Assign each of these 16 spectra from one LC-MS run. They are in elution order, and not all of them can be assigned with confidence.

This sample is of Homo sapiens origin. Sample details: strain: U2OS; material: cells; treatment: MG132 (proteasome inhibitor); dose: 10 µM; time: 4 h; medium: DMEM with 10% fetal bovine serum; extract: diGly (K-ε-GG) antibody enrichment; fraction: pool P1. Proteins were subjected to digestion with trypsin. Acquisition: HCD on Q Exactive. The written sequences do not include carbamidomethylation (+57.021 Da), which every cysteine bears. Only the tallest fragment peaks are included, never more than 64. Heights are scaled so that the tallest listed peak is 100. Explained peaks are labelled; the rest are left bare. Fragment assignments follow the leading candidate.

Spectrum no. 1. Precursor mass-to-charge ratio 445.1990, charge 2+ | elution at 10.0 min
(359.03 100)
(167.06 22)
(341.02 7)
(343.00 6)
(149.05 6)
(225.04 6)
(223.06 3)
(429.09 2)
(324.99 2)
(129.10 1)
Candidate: K(gg)PGESEE (uncertain, 40%)
Precursor neutral mass: 888.383 Da

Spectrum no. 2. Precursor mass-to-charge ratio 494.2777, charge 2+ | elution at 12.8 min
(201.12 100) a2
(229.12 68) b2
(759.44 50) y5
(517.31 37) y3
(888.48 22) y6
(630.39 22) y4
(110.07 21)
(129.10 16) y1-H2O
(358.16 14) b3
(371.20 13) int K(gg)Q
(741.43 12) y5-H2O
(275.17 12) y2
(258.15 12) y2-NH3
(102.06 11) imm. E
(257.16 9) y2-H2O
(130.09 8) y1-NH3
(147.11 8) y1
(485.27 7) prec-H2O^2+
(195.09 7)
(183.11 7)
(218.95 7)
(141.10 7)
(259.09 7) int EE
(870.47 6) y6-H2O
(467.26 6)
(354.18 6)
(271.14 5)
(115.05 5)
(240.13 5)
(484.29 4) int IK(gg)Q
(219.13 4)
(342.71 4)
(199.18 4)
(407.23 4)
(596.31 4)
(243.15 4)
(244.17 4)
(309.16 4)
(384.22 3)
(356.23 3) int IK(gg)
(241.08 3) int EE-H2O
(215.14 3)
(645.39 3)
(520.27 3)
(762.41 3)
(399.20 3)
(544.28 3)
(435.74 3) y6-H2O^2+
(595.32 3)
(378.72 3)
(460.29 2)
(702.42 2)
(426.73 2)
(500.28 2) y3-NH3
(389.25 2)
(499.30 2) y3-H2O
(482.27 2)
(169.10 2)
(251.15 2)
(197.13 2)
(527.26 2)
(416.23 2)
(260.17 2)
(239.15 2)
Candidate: VEEIK(gg)QK (secure, 98%)
Modifications: a diglycine remnant of ubiquitin on K5; Precursor error: +1.2 ppm; Share of listed intensity explained: 74%; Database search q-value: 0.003; Precursor neutral mass: 986.541 Da

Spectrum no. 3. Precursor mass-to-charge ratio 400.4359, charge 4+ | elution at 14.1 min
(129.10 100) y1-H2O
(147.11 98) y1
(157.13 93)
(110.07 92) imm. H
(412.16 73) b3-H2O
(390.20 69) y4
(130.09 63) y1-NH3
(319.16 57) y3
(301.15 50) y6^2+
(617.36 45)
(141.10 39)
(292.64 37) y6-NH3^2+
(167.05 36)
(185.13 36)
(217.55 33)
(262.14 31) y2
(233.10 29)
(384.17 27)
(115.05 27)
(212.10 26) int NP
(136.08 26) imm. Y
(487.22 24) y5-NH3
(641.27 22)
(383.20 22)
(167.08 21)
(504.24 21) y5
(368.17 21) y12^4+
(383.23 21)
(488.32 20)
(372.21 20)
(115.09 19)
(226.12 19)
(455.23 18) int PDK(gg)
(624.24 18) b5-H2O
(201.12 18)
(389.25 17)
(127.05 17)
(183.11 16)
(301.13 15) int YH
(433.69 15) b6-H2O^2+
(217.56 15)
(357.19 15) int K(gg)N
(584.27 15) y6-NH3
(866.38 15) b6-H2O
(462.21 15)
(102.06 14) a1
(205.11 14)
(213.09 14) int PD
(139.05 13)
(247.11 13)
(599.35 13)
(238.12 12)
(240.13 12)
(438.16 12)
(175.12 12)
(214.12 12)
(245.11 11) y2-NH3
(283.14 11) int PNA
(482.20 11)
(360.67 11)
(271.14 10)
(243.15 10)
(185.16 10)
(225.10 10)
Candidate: EYHPDK(gg)NPNAGDK (secure, 99%)
Modifications: a diglycine remnant of ubiquitin on K6; Precursor error: +1.5 ppm; Share of listed intensity explained: 54%; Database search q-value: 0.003; Precursor neutral mass: 1597.714 Da

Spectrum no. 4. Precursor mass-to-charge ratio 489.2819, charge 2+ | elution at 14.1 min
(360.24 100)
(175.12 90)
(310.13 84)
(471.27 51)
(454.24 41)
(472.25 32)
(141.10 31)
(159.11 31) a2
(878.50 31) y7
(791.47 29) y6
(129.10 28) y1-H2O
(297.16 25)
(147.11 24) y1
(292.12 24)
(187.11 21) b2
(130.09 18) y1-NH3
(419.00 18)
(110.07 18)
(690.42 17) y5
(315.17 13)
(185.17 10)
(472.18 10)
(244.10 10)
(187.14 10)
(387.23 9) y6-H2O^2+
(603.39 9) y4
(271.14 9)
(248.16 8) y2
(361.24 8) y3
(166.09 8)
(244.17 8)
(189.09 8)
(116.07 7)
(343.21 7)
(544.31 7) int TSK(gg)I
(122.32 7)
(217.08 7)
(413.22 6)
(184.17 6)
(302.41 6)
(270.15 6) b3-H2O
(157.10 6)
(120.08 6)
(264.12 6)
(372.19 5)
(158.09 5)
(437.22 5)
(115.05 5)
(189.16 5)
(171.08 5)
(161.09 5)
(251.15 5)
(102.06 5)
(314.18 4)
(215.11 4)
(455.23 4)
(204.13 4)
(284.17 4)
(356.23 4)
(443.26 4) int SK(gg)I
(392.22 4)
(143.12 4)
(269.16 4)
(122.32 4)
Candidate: VSTSK(gg)ITK (probable, 90%)
Modifications: a diglycine remnant of ubiquitin on K5; Precursor error: -6.2 ppm; Share of listed intensity explained: 25%; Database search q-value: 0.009; Precursor neutral mass: 976.549 Da

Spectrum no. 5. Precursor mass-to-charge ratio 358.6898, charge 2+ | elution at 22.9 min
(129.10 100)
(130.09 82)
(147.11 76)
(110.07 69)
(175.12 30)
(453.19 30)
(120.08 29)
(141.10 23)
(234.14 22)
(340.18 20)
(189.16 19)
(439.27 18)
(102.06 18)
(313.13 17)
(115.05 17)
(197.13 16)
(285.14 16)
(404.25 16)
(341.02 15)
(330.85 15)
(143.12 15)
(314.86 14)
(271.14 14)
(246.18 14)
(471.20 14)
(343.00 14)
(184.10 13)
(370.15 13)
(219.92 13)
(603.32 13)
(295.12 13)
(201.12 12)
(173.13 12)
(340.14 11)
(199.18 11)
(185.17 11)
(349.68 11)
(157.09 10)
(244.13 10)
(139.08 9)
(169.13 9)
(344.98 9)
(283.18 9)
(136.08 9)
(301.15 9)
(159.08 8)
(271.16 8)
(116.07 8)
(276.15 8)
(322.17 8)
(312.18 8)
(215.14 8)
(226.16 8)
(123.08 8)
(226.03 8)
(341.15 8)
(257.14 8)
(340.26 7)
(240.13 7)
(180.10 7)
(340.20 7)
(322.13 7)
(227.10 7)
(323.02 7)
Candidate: no reliable match
Precursor neutral mass: 715.365 Da

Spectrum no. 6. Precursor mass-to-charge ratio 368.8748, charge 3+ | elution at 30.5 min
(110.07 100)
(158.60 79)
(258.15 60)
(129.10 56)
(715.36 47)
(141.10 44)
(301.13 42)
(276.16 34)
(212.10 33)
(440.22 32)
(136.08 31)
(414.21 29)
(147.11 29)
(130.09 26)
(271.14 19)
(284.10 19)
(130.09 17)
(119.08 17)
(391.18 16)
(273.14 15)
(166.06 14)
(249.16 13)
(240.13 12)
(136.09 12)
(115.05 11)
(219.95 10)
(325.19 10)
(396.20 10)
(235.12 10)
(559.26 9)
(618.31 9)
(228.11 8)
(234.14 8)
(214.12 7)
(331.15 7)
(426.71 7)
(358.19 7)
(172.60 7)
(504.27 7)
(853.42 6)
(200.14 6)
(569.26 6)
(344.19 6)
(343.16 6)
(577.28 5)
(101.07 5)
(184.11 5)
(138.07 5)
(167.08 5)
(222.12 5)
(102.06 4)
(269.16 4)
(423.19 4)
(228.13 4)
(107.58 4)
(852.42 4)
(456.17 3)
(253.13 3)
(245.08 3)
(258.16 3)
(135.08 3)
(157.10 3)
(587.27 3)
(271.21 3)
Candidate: no confident match
Precursor neutral mass: 1103.603 Da

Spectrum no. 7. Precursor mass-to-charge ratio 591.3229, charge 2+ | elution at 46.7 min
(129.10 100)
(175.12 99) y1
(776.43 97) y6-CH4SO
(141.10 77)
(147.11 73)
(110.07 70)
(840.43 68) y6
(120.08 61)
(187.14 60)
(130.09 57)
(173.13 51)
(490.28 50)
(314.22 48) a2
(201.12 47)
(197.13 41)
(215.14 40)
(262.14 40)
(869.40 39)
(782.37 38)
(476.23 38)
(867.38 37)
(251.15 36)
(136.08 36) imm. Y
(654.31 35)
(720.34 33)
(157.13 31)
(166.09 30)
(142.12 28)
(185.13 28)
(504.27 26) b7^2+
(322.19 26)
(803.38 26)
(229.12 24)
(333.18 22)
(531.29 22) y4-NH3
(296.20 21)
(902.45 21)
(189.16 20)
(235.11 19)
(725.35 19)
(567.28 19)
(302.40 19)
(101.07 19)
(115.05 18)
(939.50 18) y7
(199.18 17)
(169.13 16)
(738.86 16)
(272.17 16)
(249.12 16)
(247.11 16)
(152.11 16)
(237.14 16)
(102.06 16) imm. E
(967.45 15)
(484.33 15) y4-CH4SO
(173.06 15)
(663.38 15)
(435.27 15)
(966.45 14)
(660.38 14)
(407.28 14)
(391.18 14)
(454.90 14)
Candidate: K(gg)VYELM(ox)LR (outside chance, 30%)
Precursor neutral mass: 1180.631 Da
Looks chimeric with: LTVM(ox)TDLEDK/2 at m/z 590.79, with y1 147.11, b2 215.14, y2 262.14, y3 391.18, y6 720.34, y7 867.38, y8 966.45

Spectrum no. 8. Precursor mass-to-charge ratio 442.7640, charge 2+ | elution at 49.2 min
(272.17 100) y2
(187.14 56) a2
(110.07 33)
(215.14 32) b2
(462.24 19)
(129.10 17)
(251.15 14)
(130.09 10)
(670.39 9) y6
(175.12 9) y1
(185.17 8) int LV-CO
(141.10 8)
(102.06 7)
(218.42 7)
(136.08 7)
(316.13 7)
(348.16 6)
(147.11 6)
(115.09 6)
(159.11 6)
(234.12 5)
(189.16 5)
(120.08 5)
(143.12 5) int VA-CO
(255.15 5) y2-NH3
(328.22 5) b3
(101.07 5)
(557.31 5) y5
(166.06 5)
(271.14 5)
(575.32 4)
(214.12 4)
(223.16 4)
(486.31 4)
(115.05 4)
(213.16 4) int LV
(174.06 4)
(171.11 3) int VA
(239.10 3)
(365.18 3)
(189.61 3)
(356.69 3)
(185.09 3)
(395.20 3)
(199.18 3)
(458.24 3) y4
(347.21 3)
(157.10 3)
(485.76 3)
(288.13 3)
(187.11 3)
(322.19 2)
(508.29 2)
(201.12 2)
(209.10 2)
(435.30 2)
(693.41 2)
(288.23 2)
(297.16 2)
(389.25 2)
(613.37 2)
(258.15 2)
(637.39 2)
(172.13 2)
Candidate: TLLVADPR (favoured, 65%)
Precursor neutral mass: 883.513 Da

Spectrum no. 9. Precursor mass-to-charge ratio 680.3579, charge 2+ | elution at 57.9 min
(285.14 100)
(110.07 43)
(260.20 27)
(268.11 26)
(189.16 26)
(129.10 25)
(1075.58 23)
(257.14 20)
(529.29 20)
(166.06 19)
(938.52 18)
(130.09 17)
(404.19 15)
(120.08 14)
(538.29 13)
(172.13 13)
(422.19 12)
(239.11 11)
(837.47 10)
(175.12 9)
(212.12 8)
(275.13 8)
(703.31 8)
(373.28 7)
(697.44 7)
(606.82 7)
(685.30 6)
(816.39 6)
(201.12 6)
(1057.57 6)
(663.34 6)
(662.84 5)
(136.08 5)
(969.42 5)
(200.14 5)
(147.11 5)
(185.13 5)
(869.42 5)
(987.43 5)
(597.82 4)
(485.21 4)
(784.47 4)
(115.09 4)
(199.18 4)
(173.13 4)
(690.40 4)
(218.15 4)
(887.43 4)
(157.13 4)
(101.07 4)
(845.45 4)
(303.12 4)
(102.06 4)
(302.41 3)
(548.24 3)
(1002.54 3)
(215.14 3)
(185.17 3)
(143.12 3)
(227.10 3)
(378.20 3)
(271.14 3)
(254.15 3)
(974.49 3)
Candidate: none found
Precursor neutral mass: 1358.701 Da

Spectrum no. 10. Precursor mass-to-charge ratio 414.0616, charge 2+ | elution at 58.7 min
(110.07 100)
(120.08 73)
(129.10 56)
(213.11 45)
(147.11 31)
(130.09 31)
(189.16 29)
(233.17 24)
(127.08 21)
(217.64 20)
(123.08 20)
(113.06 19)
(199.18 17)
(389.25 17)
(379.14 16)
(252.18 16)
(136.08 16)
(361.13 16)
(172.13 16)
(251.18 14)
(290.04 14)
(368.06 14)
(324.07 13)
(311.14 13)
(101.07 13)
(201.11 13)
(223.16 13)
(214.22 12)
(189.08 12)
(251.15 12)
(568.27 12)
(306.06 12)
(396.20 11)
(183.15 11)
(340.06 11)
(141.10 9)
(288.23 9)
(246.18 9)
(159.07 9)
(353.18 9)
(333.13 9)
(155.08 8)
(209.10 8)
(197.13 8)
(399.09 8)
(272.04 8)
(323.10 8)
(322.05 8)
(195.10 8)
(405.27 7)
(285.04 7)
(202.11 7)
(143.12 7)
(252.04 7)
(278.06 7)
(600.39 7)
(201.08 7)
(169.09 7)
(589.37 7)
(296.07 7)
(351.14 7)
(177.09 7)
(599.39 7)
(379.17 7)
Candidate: unknown
Precursor neutral mass: 826.109 Da

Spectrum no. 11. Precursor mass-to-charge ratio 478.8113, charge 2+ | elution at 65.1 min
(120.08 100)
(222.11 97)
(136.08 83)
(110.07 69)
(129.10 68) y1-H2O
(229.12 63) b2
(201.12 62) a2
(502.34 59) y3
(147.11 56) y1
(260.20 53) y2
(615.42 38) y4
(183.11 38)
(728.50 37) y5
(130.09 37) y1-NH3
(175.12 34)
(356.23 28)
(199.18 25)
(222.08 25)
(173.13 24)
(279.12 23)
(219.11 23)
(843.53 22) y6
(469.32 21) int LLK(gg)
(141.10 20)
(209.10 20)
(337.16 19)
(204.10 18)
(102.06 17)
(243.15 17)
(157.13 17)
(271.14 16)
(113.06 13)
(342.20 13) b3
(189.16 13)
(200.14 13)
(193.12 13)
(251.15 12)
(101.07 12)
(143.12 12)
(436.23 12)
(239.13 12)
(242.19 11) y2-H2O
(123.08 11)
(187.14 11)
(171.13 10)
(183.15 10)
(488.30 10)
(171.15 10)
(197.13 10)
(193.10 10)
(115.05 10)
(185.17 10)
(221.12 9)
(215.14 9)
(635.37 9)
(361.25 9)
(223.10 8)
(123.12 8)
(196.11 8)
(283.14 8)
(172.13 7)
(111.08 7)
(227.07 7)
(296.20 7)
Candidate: LDLLK(gg)LK (probable, 90%) / IDLLK(gg)IK (outside chance, 5%)
Mass alone cannot separate the I and L versions.
Modifications: a diglycine remnant of ubiquitin on K5; Precursor error: +1.5 ppm; Share of listed intensity explained: 35%; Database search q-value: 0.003; Precursor neutral mass: 955.608 Da

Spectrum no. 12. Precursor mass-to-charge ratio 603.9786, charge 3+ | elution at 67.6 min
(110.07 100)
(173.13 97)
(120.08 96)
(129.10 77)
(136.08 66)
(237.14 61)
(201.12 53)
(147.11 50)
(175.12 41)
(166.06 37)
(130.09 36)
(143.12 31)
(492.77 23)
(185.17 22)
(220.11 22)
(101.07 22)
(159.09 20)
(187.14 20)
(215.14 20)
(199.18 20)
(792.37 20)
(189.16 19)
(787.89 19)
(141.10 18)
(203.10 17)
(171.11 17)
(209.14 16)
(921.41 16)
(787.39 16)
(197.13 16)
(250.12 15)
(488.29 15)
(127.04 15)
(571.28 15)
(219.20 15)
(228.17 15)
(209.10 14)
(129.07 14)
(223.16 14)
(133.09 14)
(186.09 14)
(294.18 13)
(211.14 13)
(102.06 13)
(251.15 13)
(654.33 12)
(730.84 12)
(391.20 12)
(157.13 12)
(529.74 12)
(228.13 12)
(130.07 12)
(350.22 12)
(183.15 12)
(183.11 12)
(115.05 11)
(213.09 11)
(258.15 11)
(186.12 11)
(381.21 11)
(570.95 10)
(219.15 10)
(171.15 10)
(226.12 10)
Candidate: unassigned
Precursor neutral mass: 1808.914 Da

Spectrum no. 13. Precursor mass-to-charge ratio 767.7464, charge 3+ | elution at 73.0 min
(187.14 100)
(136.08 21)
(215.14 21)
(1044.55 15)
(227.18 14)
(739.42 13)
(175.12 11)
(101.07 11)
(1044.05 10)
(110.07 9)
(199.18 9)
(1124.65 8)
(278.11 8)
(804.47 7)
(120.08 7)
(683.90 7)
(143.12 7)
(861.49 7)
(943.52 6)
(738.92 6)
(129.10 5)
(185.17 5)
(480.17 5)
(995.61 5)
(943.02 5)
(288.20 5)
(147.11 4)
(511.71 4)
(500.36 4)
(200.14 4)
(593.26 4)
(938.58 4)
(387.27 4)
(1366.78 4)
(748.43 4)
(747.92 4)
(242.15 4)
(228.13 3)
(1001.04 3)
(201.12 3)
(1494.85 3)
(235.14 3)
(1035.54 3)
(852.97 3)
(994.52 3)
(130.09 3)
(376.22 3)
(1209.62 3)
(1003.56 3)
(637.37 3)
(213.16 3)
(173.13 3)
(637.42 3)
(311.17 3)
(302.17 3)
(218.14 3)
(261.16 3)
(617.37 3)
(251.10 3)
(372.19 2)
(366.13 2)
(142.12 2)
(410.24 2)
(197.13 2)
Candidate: no reliable match
Precursor neutral mass: 2300.217 Da

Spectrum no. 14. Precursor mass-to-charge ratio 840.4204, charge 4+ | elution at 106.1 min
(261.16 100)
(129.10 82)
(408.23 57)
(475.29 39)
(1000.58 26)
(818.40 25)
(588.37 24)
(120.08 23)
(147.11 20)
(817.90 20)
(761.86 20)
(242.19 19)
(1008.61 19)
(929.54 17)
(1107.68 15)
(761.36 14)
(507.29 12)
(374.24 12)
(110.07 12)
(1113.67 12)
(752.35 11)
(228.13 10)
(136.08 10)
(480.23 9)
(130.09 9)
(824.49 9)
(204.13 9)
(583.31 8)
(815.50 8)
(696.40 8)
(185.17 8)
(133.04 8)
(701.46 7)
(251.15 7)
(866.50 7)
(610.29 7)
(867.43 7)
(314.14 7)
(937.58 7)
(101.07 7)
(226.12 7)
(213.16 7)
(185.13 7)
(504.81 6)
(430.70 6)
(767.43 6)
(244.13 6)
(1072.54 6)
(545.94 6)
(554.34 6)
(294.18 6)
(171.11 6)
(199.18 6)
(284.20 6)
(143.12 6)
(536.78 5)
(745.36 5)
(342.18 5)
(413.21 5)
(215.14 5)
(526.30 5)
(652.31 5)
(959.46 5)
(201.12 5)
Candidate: no peptide assigned
Precursor neutral mass: 3357.652 Da

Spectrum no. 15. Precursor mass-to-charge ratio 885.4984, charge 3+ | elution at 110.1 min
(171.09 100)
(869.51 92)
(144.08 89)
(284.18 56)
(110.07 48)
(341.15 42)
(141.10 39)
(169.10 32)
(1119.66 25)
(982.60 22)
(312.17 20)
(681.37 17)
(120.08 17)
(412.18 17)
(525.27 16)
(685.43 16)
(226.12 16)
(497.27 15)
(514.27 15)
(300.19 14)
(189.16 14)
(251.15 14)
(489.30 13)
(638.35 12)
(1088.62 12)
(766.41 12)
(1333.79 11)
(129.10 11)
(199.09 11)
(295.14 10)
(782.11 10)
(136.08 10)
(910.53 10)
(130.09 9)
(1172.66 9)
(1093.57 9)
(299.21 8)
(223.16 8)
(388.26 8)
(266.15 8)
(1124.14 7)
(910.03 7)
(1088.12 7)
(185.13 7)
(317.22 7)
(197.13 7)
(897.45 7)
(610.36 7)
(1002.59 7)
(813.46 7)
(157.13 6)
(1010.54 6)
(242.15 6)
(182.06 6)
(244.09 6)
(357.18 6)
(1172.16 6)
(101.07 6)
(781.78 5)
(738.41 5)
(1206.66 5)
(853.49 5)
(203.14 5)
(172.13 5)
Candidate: unassigned
Precursor neutral mass: 2653.473 Da

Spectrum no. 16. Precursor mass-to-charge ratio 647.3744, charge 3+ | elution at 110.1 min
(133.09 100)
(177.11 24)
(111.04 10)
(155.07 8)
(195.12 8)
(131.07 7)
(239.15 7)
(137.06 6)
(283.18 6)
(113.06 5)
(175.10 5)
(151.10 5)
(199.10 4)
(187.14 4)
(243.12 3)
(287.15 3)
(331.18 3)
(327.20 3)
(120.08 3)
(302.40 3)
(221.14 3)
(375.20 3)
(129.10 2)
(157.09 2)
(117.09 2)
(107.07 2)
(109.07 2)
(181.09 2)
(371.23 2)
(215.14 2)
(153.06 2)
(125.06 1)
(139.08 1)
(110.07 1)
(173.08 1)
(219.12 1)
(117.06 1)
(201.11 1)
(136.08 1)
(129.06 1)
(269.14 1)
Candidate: no reliable match
Precursor neutral mass: 1939.101 Da